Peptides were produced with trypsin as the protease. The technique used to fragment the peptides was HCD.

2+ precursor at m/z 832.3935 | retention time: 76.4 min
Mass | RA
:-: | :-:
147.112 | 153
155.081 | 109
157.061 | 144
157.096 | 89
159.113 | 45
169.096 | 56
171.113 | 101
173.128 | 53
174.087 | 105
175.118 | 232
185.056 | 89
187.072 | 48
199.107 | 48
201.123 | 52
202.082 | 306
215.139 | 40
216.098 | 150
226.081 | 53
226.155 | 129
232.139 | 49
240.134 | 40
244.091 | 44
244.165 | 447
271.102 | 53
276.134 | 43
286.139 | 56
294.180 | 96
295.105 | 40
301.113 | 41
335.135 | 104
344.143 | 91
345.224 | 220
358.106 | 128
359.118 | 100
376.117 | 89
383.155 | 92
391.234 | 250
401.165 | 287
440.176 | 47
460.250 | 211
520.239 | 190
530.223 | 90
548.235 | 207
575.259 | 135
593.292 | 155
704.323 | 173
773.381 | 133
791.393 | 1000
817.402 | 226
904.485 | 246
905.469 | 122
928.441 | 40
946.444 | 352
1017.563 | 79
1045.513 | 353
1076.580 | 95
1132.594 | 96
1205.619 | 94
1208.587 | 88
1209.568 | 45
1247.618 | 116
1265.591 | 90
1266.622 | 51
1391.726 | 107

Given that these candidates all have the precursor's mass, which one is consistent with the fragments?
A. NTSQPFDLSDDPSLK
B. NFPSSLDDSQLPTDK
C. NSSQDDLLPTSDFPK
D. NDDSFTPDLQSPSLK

Which one? C, NSSQDDLLPTSDFPK. Count the b and y ions that match: 2 for A, 1 for B, 10 for C and 1 for D.

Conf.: 99%
Fragment assignments: y1 147.112, y2 244.165, y3 391.234, y5 593.292, y7 791.393, y8 904.485, y9 1017.563, y10 1132.594, y11 1247.618, b2 202.082, y2-18 226.155, y7-18 773.381, b2-17 185.056, b3-18 271.102, a2 174.087, internal DDL 344.143, internal QDD 359.118, internal PTSD 401.165, internal PTSDF 548.235
Likely also present: VGENGYVEIEDDIGR, charge 2, m/z 832.89; its peaks: b2 157.096, y1 175.118, y2 232.139, b3 286.139, y3 345.224, y4 460.250, y6 704.323, y7 817.402, y8 946.444, y9 1045.513, y10 1208.587